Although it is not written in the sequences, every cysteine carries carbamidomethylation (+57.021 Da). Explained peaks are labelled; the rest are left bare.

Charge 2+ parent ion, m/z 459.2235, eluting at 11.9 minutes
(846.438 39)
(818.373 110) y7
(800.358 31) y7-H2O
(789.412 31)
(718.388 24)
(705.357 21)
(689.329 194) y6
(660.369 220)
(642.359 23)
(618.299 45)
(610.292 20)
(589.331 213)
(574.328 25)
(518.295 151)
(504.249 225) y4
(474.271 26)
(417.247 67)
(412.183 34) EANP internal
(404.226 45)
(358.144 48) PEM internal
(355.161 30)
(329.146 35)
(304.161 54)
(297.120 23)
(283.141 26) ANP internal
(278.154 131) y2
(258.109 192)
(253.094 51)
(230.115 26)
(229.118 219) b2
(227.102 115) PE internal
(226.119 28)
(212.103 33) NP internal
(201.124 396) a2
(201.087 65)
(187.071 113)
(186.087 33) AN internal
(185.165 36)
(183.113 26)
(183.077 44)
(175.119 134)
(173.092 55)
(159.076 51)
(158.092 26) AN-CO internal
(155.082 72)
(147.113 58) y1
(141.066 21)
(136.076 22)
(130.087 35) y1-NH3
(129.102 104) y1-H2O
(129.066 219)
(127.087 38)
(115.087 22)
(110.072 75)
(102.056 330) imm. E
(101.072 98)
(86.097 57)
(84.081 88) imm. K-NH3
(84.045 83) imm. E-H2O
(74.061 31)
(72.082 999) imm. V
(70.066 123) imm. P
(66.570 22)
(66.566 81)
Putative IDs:
- VEANPEMK - near certain
PTMs: none | Molecular formula: C38H64N10O14S | Calculated monoisotopic mass: 916.4324 Da | Precursor error: +0.0 ppm | Matched intensity: 56% | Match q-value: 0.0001 | From protein: Dipeptidyl-peptidase (MXAN_3774, Q1D5W7) | Protein's organism: Myxococcus xanthus
Looks chimeric with: EAGSGLATGR, 2+, precursor 459.74. Ions: y1 175.12, b2 201.09, b3 258.11, y4 404.23, y6 574.33, y8 718.39

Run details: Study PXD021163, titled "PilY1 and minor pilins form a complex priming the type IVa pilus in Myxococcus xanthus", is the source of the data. This sample is of Myxococcus xanthus DK 1622 origin. Proteolysis was carried out with trypsin. What were the spectra measured on? Q Exactive.